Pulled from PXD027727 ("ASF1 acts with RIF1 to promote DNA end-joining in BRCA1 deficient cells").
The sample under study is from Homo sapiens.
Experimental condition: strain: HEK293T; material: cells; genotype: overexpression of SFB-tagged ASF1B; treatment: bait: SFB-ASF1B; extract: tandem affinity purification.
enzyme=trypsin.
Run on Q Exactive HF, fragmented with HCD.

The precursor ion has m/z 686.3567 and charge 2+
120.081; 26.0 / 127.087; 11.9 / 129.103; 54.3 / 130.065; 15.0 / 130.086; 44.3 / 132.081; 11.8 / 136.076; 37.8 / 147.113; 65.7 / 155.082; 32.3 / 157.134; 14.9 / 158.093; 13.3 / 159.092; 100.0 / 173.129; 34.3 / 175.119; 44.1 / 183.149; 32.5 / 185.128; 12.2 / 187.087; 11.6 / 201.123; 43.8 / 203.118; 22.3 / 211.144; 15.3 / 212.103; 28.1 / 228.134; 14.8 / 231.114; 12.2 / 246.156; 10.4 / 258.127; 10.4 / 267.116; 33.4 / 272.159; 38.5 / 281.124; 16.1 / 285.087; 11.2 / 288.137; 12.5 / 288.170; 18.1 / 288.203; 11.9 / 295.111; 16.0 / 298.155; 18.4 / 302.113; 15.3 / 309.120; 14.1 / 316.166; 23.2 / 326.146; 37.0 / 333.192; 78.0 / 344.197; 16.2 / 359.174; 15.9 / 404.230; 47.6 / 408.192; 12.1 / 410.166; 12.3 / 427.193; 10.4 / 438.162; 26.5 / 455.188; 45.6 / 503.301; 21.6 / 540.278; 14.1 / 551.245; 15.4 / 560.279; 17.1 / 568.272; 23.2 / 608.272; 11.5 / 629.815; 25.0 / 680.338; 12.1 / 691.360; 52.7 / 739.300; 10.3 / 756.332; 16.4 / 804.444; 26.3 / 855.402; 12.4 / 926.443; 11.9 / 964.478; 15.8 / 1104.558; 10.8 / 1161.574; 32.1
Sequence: LPGGNEIGMVAWK
Estimated probability: 0.99
Calculated mass: 1370.7017 Da
Error: -2.0 ppm
Intensity explained: 52%
Bonds covered: 9 of 12
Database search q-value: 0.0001
Observed mass: 1370.699 Da
Peak labels: 129.103: y1-18, 130.086: y1-17, 147.113: y1, 159.092: imm W, 183.149: a2, 211.144: b2, 212.103: int PGG, 288.137: int GMV, 316.166: y2-17, 326.146: int PGGN, 333.192: y2, 359.174: int GMVA, 404.230: y3, 455.188: int PGGNE, 503.301: y4, 540.278: a6, 551.245: b6-17, 568.272: b6, 629.815: y12^2+, 691.360: y6, 804.444: y7, 1104.558: y10, 1161.574: y11